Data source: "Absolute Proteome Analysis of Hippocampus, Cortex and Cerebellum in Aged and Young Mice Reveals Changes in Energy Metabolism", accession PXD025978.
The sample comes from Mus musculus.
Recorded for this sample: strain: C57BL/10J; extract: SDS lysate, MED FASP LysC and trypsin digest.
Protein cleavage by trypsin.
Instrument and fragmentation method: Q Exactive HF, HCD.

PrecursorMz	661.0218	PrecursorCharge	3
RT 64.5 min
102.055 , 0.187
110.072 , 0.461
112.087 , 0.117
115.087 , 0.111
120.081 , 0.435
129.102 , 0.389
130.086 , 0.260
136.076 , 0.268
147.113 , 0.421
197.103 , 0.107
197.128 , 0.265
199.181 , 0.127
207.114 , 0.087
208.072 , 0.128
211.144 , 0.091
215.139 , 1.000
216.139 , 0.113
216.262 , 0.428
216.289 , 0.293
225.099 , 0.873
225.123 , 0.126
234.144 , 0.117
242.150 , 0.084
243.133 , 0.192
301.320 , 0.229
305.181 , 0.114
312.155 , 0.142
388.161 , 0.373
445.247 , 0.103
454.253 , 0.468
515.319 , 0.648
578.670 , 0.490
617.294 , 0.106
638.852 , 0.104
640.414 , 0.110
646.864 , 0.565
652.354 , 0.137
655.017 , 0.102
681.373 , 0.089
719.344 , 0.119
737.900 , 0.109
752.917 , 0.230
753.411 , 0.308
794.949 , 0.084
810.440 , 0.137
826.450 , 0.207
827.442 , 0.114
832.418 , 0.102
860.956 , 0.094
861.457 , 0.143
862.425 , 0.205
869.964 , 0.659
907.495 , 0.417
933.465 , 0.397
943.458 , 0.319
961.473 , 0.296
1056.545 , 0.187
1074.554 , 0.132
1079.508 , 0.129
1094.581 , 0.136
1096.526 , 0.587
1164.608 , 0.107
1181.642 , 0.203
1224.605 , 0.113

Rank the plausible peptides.
1. ELSFGARAELPGTHPLASK [99%]

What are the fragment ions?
[(102.06, "a1"), (110.07, "H immonium"), (112.09, "R-17 immonium"), (120.08, "F immonium"), (129.10, "y1-18"), (130.09, "y1-17"), (147.11, "y1"), (211.14, "internal-LP"), (215.14, "a2"), (225.12, "b2-18"), (234.14, "y2"), (243.13, "b2"), (305.18, "y3"), (312.16, "b3-18"), (445.25, "y9-18(2+)"), (454.25, "y9(2+)"), (515.32, "y5"), (655.02, "prec-18(3+)"), (752.92, "y15(2+)"), (810.44, "y8"), (826.45, "y16(2+)"), (860.96, "y17-18(2+)"), (861.46, "y17-17(2+)"), (869.96, "y17(2+)"), (907.50, "y9"), (943.46, "b9-18"), (961.47, "b9"), (1056.55, "b10-18"), (1074.55, "b10")]

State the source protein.
Uridine 5'-monophosphate synthase (Umps, P13439), residues 224 to 242.

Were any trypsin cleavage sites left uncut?
Yes; the enzyme missed 1, after R7.